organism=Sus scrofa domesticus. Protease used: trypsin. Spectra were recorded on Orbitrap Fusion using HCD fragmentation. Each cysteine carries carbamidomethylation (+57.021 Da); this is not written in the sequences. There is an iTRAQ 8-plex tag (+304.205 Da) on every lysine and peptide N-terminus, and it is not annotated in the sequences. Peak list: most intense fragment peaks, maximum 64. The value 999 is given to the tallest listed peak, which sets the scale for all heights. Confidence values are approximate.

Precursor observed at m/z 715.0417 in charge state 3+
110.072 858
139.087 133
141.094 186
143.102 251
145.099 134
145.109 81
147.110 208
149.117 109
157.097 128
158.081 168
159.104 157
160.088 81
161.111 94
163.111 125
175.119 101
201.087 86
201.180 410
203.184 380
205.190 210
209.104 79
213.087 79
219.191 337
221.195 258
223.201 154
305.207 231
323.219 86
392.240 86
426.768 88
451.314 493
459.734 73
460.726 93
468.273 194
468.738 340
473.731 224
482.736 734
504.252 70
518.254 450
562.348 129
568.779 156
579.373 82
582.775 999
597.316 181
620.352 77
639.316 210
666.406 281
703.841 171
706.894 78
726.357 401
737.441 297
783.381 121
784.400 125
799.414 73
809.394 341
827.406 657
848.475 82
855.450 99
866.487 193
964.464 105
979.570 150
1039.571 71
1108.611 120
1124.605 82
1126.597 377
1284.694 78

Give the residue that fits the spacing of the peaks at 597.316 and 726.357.
Here the gap is 129.041, a match for glutamate (E) with its residue mass of 129.043.

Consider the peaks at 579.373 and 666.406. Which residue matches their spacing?
Gap of 87.033 observed, consistent with residue mass 87.032 for serine (S).

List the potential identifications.
YEETHAELEASQK (99%)

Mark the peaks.
H immonium at 110.072; int(AE) at 201.087; int(HA) at 209.104; y1+ at 451.314; b1+ at 468.273; b5-H2O++ at 473.731; b5++ at 482.736; b6++ at 518.254; y2-NH3+ at 562.348; y2+ at 579.373; b7++ at 582.775; b2+ at 597.316; b8++ at 639.316; y3+ at 666.406; b9++ at 703.841; b3+ at 726.357; y4+ at 737.441; a4+ at 799.414; b4-H2O+ at 809.394; b4+ at 827.406; y5-H2O+ at 848.475; y5+ at 866.487; b5+ at 964.464; y6+ at 979.570; y7+ at 1108.611

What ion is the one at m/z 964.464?
That's b5+ at m/z 964.464, in other words the first 5 residues (YEETH), charge 1+.

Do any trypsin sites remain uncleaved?
No missed sites.